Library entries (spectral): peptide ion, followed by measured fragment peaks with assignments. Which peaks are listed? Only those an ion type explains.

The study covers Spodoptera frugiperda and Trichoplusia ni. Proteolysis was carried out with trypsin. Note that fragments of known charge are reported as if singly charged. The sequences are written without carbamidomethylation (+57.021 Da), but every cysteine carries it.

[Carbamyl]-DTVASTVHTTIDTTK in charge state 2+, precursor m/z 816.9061
m_z 916.47 intensity 100 annotation y8+
m_z 1274.66 intensity 91 annotation y12+
m_z 359.16 intensity 61 annotation b3+
m_z 260.09 intensity 54 annotation b2+
m_z 1203.62 intensity 52 annotation y11+
m_z 430.19 intensity 42 annotation b4+
m_z 779.41 intensity 41 annotation y7+
m_z 341.14 intensity 40 annotation b3-H2O+
m_z 1116.60 intensity 27 annotation y10+
m_z 349.21 intensity 24 annotation y3+
m_z 242.08 intensity 20 annotation b2-H2O+
m_z 1284.62 intensity 16 annotation b12+
m_z 678.37 intensity 12 annotation y6+
m_z 464.24 intensity 11 annotation y4+
m_z 1015.54 intensity 10 annotation y9+
m_z 129.10 intensity 9 annotation y1-H2O+
m_z 1256.67 intensity 8 annotation y12-H2O+
m_z 147.11 intensity 7 annotation y1+
m_z 687.37 intensity 7 annotation y13++
m_z 331.16 intensity 6 annotation a3+
m_z 159.04 intensity 6 annotation b1+
m_z 699.32 intensity 6 annotation b7-H2O+
Assignment confidence: strong, 85%

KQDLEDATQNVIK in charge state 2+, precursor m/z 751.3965
m_z 1501.78 intensity 100 annotation prec+
m_z 129.10 intensity 39 annotation y1-H2O+
m_z 1245.64 intensity 28 annotation y11+
m_z 1017.52 intensity 19 annotation y9+
m_z 147.11 intensity 18 annotation y1+
m_z 260.20 intensity 18 annotation y2+
m_z 1143.53 intensity 17 annotation b10+
m_z 1356.67 intensity 15 annotation y12-NH3+
m_z 888.48 intensity 13 annotation y8+
m_z 240.13 intensity 8 annotation b2-NH3+
m_z 239.15 intensity 7 annotation b2-H2O+
m_z 1130.61 intensity 6 annotation y10+
m_z 1373.69 intensity 6 annotation y12+
m_z 1029.49 intensity 6 annotation b9+
m_z 729.35 intensity 5 annotation b6+
m_z 800.39 intensity 5 annotation b7+
m_z 773.45 intensity 5 annotation y7+
m_z 702.42 intensity 5 annotation y6+
m_z 442.21 intensity 5 annotation b8-H2O++
m_z 130.09 intensity 4 annotation y1-NH3+
Assignment confidence: very strong, 99%